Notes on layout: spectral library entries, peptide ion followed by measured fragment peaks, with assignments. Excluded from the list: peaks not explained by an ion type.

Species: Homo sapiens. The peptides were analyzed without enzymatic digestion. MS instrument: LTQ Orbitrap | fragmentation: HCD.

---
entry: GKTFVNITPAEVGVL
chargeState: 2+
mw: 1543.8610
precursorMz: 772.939
mz: [120.080, 169.096, 231.169, 256.164, 298.138, 329.179, 397.206, 399.185, 454.228, 533.304, 553.296, 579.810, 580.308, 649.343, 657.852, 684.390, 685.382, 760.432, 844.454, 861.479, 1029.572, 1158.609, 1257.678, 1314.696]
intensity: [251, 135, 261, 121, 349, 120, 225, 161, 152, 206, 218, 116, 130, 244, 242, 198, 99, 288, 126, 537, 94, 759, 279, 999]
label: ["imm F", "b2-17", "y2", "int(VGV)", "int(PAE)", "int(NIT)", "int(PAEV)", "int(TPAE)", "int(PAEVG)", "b5", "int(PAEVGV)", "b11^2", "b11^2 isotope", "b13-17^2", "b13^2", "y7", "y7 isotope", "b7", "b8-17", "b8", "b10", "b11", "b12", "b13"]
Match confidence: firm